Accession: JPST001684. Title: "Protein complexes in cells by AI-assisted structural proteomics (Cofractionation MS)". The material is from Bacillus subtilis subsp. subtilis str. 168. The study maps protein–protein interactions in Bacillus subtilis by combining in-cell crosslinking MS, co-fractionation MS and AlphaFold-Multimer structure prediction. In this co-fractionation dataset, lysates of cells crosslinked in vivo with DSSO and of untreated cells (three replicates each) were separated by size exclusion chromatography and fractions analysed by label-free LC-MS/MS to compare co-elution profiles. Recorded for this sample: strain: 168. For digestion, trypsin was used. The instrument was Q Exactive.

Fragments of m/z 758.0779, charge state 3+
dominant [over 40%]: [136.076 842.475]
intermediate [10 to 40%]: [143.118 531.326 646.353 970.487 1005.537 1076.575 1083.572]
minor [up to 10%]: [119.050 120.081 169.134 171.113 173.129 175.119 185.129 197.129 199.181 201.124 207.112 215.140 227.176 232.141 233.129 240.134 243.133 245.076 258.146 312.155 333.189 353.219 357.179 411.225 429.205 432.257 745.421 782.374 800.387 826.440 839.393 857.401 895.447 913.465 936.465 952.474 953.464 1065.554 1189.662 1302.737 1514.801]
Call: AVSIENNELLIAYPVDVVTGR (confidence 99%)
Mods: none | Mass error: +0.4 ppm | Intensity explained: 93% | Backbone bonds with an ion: 15 of 20 | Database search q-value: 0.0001 | Species: Bacillus subtilis | Observed mass: 2271.212 Da
Matched peaks:
ion	m/z
y8	842.475
imm(Y)	136.076
y9	1005.537
y10	1076.575
y6	646.353
b10	1083.572
a2	143.118
y5	531.326
b9	970.487
b2	171.113
int. PV-CO	169.134
y7	745.421
b10-H2O	1065.554
y11	1189.662
b8	857.401
int. PVD	312.155
int. PV	197.129
b9-NH3	953.464
y4	432.257
b3	258.146
b3-H2O	240.134
y3	333.189
int. PVDV	411.225
int. SI-CO	173.129
y1	175.119
int. LL	227.176
y12	1302.737
int. IA	185.129
int. LL-CO	199.181
b9-H2O	952.474
int. IE-CO	215.140
int. IE	243.133
y2	232.141
b4-H2O	353.219
int. IEN	357.179
int. SI	201.124
b8-H2O	839.393